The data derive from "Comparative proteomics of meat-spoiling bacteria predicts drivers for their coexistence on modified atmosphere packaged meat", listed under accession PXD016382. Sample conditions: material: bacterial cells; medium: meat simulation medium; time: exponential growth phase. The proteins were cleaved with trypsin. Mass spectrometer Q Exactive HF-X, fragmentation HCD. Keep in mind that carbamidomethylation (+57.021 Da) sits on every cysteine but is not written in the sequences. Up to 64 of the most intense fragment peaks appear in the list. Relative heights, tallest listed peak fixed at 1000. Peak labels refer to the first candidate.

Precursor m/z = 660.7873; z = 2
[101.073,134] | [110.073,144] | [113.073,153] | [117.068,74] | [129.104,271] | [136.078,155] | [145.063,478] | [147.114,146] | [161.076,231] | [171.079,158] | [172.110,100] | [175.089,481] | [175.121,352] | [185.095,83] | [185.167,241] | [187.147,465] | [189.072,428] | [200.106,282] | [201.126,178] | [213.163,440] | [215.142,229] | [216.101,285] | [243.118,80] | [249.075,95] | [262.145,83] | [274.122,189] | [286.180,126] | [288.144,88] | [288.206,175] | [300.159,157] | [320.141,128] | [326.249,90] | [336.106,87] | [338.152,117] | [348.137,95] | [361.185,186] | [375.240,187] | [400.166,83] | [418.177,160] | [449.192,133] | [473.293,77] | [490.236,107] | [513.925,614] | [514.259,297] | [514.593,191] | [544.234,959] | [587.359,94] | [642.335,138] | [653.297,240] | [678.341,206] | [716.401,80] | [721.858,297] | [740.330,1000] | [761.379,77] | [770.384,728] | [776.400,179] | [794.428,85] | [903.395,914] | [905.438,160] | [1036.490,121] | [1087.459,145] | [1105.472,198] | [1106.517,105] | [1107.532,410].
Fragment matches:
y6 740.33
y7 903.40
b2 145.06
y1 175.12
y5 653.30
y3 361.19
b4 418.18
immonium Y 136.08
y4 490.24
b4-H2O 400.17
a2 117.07
Candidates:
- SGSWYSYEGER - 99%
Calculated mass: 1319.5418 Da; Share of listed intensity explained: 25%; Bond coverage: 7 of 10; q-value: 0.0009; Protein's organism: Brochothrix thermosphacta; Precursor neutral mass: 1319.560 Da
Probable co-eluting peptide: TIAMESTDGLQR (2+, m/z 661.33): b2 215.14, b3 286.18, y7 776.40, y8 905.44, y9 1036.49